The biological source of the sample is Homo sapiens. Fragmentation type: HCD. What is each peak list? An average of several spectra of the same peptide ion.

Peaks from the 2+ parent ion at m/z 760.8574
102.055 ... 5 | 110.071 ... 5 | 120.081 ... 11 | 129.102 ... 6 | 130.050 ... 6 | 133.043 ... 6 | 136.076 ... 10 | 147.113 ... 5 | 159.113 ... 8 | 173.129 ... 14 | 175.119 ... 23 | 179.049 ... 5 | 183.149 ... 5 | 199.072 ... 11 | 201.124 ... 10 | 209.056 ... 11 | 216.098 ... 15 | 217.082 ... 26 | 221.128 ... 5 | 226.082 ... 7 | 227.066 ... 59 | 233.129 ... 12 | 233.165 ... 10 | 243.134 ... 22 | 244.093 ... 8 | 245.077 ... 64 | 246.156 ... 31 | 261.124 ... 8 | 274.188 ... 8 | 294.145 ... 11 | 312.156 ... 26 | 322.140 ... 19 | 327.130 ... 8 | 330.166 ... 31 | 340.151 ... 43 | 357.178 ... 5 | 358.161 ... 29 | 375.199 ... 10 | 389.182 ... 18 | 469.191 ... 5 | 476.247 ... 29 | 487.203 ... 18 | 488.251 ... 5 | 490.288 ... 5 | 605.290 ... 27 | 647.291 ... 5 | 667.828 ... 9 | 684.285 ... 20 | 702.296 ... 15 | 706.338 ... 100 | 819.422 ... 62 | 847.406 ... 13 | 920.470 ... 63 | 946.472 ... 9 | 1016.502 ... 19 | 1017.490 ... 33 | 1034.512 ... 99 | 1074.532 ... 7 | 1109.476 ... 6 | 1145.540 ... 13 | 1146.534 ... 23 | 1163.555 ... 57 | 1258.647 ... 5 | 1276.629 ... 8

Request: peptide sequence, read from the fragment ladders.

The 2+ precursor at m/z 760.8574 corresponds to a neutral mass of 1519.700 Da.

From the C-terminus, the y series, with water plus one proton (19.018) as its origin:
y1 175.119: +156.101 = R
y2 246.156: +71.037 = A
y3 375.199: +129.043 = E
y4 476.247: +101.048 = T
y5 605.290: +129.043 = E
y6 706.338: +101.048 = T
y7 819.422: +113.084 = L/I
y8 920.470: +101.048 = T
y9 1034.512: +114.042 = N
y10 1163.555: +129.043 = E
y11 1276.629: +113.074 = L/I
From the last y ion to the whole peptide (MH+): 244.08 = tentatively D + E, or M(+15.99) + P, order unknown

Reading the b ions from the N-terminus, with a proton (1.007) as the start:
b2 245.077: +244.070 = tentatively D + E, or M(+15.99) + P, order unknown
b3 358.161: +113.084 = L/I
b4 487.203: +129.042 = E
b6 702.296: +215.093 = tentatively N + T, or Q + S, order unknown

What the steps support is [gap 244.070]LENTLTETEAR; they leave the rest open. Mass does not tell L from I, so L stands for either.

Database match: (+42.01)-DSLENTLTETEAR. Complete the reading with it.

(+42.01)-DS weighs 244.070, for the gap of 244.070.
Its calculated mass is 1519.700 Da, and the precursor gives 1519.700.

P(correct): 99%
Ion assignments: 102.055: imm(E) | 130.050: a1 | 173.129: int(SL-CO) | 175.119: y1 | 201.124: int(SL) | 216.098: int(NT) | 217.082: a2 | 226.082: int(EN-H2O) | 227.066: b2-H2O | 243.134: int(LE) | 244.093: int(EN) | 245.077: b2 | 246.156: y2 | 330.166: a3 | 340.151: b3-H2O | 357.178: int(LEN) | 358.161: b3 | 375.199: y3 | 469.191: b4-H2O | 476.247: y4 | 487.203: b4 | 605.290: y5 | 684.285: b6-H2O | 702.296: b6 | 706.338: y6 | 819.422: y7 | 920.470: y8 | 1016.502: y9-H2O | 1017.490: y9-NH3 | 1034.512: y9 | 1145.540: y10-H2O | 1163.555: y10 | 1276.629: y11